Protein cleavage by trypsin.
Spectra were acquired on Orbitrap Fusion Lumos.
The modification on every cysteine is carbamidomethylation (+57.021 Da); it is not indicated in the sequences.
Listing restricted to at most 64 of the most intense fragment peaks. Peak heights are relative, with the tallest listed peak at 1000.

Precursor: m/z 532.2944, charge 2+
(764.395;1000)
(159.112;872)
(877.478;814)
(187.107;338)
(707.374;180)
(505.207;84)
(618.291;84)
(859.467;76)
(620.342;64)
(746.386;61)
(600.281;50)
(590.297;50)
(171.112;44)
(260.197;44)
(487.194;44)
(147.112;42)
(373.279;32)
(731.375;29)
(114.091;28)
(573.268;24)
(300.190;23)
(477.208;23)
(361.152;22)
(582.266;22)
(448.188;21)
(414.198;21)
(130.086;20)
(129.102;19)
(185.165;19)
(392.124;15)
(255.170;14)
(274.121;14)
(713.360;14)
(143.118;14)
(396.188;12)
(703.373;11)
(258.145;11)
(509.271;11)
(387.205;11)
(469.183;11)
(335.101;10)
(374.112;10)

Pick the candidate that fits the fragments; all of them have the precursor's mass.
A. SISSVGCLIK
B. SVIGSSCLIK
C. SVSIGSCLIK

Option: B; peptide: SVIGSSCLIK. Ion matches (b and y): 3 for A, 9 for B and 6 for C.

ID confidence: 99%
What each peak is:
y1 147.112
y2 260.197
y3 373.279
y5 620.342
y6 707.374
y7 764.395
y8 877.478
b2 187.107
b3 300.190
y1-H2O 129.102
y1-NH3 130.086
y7-H2O 746.386
y8-H2O 859.467
a2 159.112
int(IG-CO) 143.118
int(IG) 171.112
int(IGS) 258.145
int(CL) 274.121
int(SSC) 335.101
int(SCL) 361.152
int(CLI) 387.205
int(GSSC) 392.124
int(SSCL) 448.188